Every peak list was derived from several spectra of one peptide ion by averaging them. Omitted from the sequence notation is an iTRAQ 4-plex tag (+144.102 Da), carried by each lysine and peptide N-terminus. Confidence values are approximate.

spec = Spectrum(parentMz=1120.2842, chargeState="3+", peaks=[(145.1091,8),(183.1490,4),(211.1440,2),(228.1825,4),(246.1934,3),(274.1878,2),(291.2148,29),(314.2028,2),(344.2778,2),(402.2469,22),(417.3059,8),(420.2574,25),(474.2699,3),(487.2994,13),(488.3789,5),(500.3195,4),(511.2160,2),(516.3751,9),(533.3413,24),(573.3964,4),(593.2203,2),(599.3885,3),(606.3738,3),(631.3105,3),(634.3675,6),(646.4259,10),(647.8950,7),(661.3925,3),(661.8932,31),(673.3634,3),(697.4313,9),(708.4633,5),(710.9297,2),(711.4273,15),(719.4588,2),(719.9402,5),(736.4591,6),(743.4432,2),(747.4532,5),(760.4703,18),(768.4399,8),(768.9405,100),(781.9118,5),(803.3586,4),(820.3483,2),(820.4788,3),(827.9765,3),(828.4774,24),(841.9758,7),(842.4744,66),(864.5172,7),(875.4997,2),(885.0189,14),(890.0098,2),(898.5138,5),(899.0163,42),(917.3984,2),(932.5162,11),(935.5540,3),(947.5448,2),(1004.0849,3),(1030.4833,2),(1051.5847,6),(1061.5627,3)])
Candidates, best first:
- KVGYQADKVDFIPISGFEGDNLIEK (high)
Chemical formula: C143[13C]12H244N34[15N]4O44
Calculated mass: 3357.8308 Da
Order not fixed by the main ion series: D7-K8, S15-F17
Peaks accounted for:
mz,ion
145.1091,intact tag
183.1490,IP-CO internal
211.1440,IP internal
274.1878,y1-NH3
291.2148,y1
402.2469,y2-H2O
417.3059,b1
420.2574,y2
487.2994,DKV internal
488.3789,a2
516.3751,b2
533.3413,y3
573.3964,b3
631.3105,PISGFE internal
634.3675,KVDF internal
646.4259,y4
661.8932,b8^2
708.4633,a4
711.4273,b9^2
736.4591,b4
743.4432,y5-NH3
760.4703,y5
768.9405,b10^2
781.9118,y13^2
842.4744,b11^2
864.5172,b5
875.4997,y6
890.0098,b12-H2O^2
899.0163,b12^2
932.5162,y7
935.5540,b6
947.5448,b13^2
1004.0849,b14^2
1061.5627,y8

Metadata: The biological source of the sample is Plasmodium falciparum. The spectra were recorded with HCD fragmentation.